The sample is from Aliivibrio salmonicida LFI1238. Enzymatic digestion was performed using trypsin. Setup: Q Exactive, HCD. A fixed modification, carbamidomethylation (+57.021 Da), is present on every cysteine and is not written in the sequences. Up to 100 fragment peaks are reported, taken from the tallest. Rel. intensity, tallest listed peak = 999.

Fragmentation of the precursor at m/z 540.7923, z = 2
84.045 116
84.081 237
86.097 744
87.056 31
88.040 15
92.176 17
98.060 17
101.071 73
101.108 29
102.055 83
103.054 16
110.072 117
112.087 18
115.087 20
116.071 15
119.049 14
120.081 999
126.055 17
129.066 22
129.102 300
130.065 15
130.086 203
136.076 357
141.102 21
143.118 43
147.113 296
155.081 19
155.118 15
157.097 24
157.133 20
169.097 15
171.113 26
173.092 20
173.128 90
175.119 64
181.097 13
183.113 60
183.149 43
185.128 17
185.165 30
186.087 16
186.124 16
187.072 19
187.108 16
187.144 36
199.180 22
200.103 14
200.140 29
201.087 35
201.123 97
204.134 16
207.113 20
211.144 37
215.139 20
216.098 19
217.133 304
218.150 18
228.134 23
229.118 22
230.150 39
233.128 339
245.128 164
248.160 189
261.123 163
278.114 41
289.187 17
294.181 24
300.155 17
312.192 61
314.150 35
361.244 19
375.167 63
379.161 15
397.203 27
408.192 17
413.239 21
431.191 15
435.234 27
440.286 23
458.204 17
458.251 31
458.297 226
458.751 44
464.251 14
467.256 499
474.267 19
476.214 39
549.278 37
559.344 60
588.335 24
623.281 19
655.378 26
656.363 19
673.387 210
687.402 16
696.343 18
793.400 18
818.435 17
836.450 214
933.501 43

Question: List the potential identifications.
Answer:
1. FPYNTPLTK 99%

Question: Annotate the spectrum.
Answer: y1 +K = 147.113 | y2 +T = 248.160 | y3 +L = 361.244 | y4 +P = 458.297 | y5 +T = 559.344 | y6 +N = 673.387 | y7 +Y = 836.450 | y8 +P = 933.501 | y8++ = 467.256 | b2 +FP = 245.128 | b3 +Y = 408.192 | b5 +NT = 623.281 | y1-H2O = 129.102 | y1-NH3 = 130.086 | y2-H2O = 230.150 | y4-H2O = 440.286 | y6-H2O = 655.378 | y6-NH3 = 656.363 | y7-H2O = 818.435 | y8-H2O++ = 458.251 | a2 = 217.133 | internal-PL-CO = 183.149 | internal-LT-CO = 187.144 | internal-PL = 211.144 | internal-LT = 215.139 | internal-NT = 216.098 | internal-PY-CO = 233.128 | internal-PY = 261.123 | internal-YN = 278.114 | internal-TPL-H2O = 294.181 | internal-TPL = 312.192 | internal-PYN = 375.167 | internal-YNT = 379.161 | internal-TPLT = 413.239 | internal-PYNT = 476.214 | K-NH3 immonium = 84.081 | L/I immonium = 86.097 | N immonium = 87.056 | K immonium = 101.108 | F immonium = 120.081 | Y immonium = 136.076

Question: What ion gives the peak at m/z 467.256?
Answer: m/z 467.256 is assigned as y8++, that is, the last 8 residues (PYNTPLTK), charge 2+.

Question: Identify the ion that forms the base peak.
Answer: m/z: 120.081 | Ion: F immonium | Description: the immonium ion of phenylalanine